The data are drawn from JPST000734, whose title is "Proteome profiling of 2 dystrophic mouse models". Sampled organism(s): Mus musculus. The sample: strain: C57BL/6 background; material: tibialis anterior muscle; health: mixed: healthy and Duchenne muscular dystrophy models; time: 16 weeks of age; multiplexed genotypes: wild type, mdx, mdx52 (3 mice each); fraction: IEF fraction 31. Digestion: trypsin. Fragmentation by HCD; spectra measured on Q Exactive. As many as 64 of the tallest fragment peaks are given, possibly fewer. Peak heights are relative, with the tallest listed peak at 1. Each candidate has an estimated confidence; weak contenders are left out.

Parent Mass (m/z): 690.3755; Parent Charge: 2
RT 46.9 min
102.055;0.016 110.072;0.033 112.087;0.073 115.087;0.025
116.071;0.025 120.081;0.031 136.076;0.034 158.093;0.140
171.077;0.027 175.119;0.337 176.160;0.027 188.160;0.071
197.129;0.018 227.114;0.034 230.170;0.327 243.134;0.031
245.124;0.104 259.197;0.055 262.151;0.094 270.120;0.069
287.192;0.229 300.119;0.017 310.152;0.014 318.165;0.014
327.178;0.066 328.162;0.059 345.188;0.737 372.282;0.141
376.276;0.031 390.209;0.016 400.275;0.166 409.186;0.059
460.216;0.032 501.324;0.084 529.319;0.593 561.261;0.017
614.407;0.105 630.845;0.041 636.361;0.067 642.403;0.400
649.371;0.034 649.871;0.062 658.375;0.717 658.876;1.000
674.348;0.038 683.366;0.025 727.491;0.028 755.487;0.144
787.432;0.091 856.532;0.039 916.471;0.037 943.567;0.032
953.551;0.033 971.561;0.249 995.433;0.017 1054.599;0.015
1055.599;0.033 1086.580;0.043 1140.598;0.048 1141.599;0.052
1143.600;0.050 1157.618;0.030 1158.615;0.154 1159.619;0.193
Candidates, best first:
#1 (tmt)-GLEILTDM(ox)SR, probability 0.99
PTMs: a TMT 6/10/11-plex tag on the N-terminus and oxidation on M8 | Calculated monoisotopic mass: 1378.7329 Da | Explained intensity: 80% | Cleavages seen: 9 of 9 | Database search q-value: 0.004 | Source protein: T-complex protein 1 subunit delta (Cct4, P80315) | Location: 144-153 | Taxon: Mus musculus | Residues whose order the peaks leave open: none
Marked peaks: 658.876 (prec-CH4SO 2+ iso1); 345.188 (y3-CH4SO); 658.375 (prec-CH4SO 2+); 529.319 (b3); 642.403 (b4); 175.119 (y1); 230.170 (tag ion); 971.561 (b7); 287.192 (b1); 400.275 (b2); 755.487 (b5); 372.282 (a2); 158.093 (y1-NH3); 614.407 (a4); 245.124 (y2-NH3); 262.151 (y2); 787.432 (y7-CH4SO); 501.324 (a3); 112.087 (imm(R-NH3)); 409.186 (y3); 259.197 (a1); 856.532 (b6); 674.348 (y6-CH4SO); 916.471 (y8-CH4SO); 953.551 (b7-H2O); 943.567 (a7); 460.216 (y4-CH4SO); 727.491 (a5); 561.261 (y5-CH4SO); 102.055 (imm(E)); 1054.599 (b8-CH4SO)